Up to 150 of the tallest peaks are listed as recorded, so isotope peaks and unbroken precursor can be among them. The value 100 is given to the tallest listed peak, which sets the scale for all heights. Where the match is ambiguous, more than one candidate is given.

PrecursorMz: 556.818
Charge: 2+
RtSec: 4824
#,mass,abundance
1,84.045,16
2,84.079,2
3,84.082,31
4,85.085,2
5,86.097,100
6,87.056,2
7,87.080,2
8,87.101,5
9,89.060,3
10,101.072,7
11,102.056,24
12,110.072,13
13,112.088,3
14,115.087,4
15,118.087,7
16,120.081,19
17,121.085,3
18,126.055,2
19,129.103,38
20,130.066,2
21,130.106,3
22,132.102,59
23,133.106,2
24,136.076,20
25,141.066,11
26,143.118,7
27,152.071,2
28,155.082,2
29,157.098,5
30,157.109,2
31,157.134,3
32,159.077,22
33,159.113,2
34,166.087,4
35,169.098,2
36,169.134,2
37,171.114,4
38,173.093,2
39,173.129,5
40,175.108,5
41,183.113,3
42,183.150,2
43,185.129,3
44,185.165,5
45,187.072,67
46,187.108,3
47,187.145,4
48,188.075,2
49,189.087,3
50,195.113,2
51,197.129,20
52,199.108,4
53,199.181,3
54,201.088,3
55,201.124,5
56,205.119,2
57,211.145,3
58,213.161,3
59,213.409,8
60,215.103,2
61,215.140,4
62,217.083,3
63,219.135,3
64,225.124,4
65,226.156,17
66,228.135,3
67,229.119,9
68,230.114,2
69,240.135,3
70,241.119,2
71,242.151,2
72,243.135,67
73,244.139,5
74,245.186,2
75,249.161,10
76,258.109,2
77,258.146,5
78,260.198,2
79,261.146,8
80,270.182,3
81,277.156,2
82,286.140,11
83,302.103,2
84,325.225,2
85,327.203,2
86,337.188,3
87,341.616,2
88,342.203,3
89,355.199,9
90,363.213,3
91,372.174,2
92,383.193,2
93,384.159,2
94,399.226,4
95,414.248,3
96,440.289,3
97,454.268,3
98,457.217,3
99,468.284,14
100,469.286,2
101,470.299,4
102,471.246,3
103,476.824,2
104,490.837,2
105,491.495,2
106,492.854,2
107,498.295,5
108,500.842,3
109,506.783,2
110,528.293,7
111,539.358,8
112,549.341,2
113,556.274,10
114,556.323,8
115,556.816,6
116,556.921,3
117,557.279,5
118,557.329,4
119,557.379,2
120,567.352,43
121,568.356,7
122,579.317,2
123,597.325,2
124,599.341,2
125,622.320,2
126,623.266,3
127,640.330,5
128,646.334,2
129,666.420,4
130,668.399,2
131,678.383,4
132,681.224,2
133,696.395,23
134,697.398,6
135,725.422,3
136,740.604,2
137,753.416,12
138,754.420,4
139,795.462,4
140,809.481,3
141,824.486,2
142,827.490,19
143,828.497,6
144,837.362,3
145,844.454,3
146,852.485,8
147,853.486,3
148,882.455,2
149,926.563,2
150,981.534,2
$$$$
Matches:
1. GEVPKELVEL	99%
Modified residues: none | Calculated monoisotopic mass: 1111.6125 Da | Protein match: Remodeling and spacing factor 1 (RSF1, Q96T23) | Neutral mass: 1111.621 Da
Fragment ions:
- 132.102: y1
- 261.146: y2
- 827.490: y7
- 414.248: y7++
- 926.563: y8
- 187.072: b2
- 286.140: b3
- 383.193: b4
- 640.330: b6
- 753.416: b7
- 852.485: b8
- 981.534: b9
- 243.135: y2-H2O
- 342.203: y3-H2O
- 809.481: y7-H2O
- 622.320: b6-H2O
- 159.077: a2
- 258.146: a3
- 355.199: a4
- 725.422: a7
- 824.486: a8
- 556.816: prec++
- 169.134: internal VP-CO
- 185.165: internal LV-CO
- 197.129: internal VP
- 201.124: internal EV-CO
- 213.161: internal LV
- 226.156: internal PK
- 229.119: internal EV
- 325.225: internal VPK
- 454.268: internal EVPK
- 468.284: internal PKEL
- 470.299: internal KELV
- 471.246: internal ELVE
- 567.352: internal PKELV
- 696.395: internal PKELVE
- 84.045: immonium E-H2O
- 84.082: immonium K-NH3
- 86.097: immonium L/I
- 102.056: immonium E
- 85.085: immonium K-NH3 isotope
- 87.101: immonium L/I isotope
- 133.106: y1 isotope
- 188.075: b2 isotope
- 244.139: y2-H2O isotope
- 469.286: internal PKEL isotope
- 568.356: internal PKELV isotope
- 697.398: internal PKELVE isotope
- 754.420: b7 isotope
- 828.497: y7 isotope
- 853.486: b8 isotope

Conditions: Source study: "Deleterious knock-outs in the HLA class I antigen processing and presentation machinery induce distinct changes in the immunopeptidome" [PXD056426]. The sample comes from Homo sapiens. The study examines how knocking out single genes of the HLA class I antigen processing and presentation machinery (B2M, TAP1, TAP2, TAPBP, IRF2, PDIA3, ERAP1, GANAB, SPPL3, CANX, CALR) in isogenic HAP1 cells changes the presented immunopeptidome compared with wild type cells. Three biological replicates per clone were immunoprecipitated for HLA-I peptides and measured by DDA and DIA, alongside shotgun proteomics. Sample details: strain: HAP1; material: cultured cells; extract: HLA class I immunopeptides (W6/32 immunoprecipitation). No enzymatic digestion preceded the measurement of these peptides. Acquisition details: instrument Q Exactive HF, fragmentation HCD.